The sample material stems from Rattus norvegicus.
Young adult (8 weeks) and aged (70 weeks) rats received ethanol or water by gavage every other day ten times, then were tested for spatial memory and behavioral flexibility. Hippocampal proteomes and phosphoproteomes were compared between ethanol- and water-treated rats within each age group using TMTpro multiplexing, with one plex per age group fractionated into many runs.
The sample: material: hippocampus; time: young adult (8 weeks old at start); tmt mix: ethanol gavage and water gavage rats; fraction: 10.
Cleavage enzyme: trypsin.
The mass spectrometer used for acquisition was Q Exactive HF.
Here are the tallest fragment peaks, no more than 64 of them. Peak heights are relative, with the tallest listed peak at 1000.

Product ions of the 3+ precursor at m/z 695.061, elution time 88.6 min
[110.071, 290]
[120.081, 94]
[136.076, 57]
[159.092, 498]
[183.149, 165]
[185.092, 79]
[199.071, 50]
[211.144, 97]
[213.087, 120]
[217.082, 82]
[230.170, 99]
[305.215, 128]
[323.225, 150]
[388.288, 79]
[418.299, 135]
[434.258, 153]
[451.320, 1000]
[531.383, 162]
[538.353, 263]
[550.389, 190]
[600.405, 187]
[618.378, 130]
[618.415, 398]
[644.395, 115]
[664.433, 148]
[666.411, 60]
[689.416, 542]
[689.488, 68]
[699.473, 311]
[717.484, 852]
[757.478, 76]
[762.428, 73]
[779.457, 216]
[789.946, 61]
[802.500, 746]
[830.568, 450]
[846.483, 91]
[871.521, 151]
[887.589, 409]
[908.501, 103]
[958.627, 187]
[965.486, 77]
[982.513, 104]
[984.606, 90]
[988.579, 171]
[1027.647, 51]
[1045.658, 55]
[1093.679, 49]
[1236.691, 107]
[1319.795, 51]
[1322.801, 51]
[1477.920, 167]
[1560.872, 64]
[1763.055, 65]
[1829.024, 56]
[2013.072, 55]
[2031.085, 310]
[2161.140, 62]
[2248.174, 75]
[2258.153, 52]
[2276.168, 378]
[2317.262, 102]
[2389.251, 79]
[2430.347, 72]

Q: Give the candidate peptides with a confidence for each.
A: (+304.21)-ELAALWLSDNQSK(+304.21) (high)

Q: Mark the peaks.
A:
y1: 451.320
y2: 538.353
y3: 666.411
y6: 982.513
b1: 434.258
b3: 618.378
b4: 689.416
b5: 802.500
b6: 988.579
y6-NH3: 965.486
W immonium: 159.092
whole tag: 305.215

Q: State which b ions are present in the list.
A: b1, b3, b4, b5 and b6.

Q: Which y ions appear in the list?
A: y1, y2, y3 and y6.

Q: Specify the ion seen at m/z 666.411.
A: The peak at m/z 666.411 comes from y3, that is, the last 3 residues (QSK), charge 1+.

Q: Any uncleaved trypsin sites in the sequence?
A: It has none.